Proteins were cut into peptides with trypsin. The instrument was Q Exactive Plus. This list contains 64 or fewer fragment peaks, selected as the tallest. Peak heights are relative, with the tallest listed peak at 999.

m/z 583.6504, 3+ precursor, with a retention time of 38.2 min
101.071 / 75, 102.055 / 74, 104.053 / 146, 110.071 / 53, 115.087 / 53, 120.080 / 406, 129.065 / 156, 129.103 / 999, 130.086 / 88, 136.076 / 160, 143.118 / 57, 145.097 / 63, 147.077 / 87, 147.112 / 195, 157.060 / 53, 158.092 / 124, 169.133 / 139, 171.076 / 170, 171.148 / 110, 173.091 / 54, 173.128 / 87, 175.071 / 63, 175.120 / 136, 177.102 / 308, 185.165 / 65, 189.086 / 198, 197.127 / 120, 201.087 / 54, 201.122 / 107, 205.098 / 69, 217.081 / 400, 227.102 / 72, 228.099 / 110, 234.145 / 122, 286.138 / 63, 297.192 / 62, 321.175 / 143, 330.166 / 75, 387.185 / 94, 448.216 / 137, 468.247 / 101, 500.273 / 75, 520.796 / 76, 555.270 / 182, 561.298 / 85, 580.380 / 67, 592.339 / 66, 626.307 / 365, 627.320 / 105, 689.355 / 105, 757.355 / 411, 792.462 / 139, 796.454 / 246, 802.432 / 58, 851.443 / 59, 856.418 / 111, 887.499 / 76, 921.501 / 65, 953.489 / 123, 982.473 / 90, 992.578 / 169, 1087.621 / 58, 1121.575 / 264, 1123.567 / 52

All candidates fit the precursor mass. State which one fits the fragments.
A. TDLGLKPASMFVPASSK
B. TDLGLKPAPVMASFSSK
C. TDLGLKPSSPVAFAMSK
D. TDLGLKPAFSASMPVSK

Answer: B (TDLGLKPAPVMASFSSK). The b and y ion matches total 11 for A, 17 for B, 8 for C and 10 for D.

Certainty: 0.99
Peak assignments: 104.053 is immonium M; 120.080 is immonium F; 129.103 is y1-H2O; 130.086 is y1-NH3; 147.077 is internal-SS-CO; 147.112 is y1; 157.060 is internal-SS-H2O; 169.133 is internal-PV-CO; 175.071 is internal-SS; 189.086 is a2; 197.127 is internal-PV; 217.081 is b2; 234.145 is y2; 286.138 is internal-DLG; 297.192 is internal-KPA; 321.175 is y3; 330.166 is b3; 387.185 is b4; 468.247 is y4; 500.273 is b5; 555.270 is y5; 561.298 is y11^2; 626.307 is y6; 757.355 is y7; 796.454 is b8; 856.418 is y8; 953.489 is y9; 992.578 is b10; 1121.575 is y11